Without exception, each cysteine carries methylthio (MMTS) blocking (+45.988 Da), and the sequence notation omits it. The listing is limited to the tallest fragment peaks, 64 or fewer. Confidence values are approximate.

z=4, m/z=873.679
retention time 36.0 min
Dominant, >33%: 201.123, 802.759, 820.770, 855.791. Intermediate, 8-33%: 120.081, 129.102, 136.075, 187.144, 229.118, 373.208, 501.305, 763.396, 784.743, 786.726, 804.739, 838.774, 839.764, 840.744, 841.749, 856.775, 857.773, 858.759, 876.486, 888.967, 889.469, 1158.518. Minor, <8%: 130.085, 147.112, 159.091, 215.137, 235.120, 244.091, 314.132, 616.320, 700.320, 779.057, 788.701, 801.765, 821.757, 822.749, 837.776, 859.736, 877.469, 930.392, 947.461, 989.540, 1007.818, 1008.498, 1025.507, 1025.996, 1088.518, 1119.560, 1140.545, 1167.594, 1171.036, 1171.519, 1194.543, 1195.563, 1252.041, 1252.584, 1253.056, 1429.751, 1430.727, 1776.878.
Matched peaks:
147.112: y(1)
373.208: y(3)
501.305: y(4)
616.320: y(5)
763.396: y(6)
876.486: y(7)
1429.751: y(11)
888.967: y(14) 2+
1167.594: y(19) 2+
821.757: y(20) 3+
1088.518: y(26) 3+
229.118: b(2)
1158.518: b(9)
129.102: y(1)-H2O
130.085: y(1)-NH3
201.123: a(2)
314.132: internal EPS
120.081: Imm-F
136.075: Imm-Y
159.091: Imm-W
889.469: y(14) 2+ isotope
Putative peptide: DIDQWNRTEPSEIMPHIYNYLIFDKPEK 90%
Modified residues: none | Chemical formula: C159H235N39O48S | Explained intensity: 32% | Cleavages seen: 11 of 27 | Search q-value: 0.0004 | Species: Homo sapiens | Precursor neutral mass: 3490.687 Da

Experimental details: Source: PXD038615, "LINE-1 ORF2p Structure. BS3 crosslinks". The origin of the sample is Homo sapiens. Sample details: material: purified full-length ORF2p protein; treatment: BS3 cross-linker. The digestion used trypsin. Mass spectrometer: Orbitrap Exploris 480. Fragmentation method: HCD.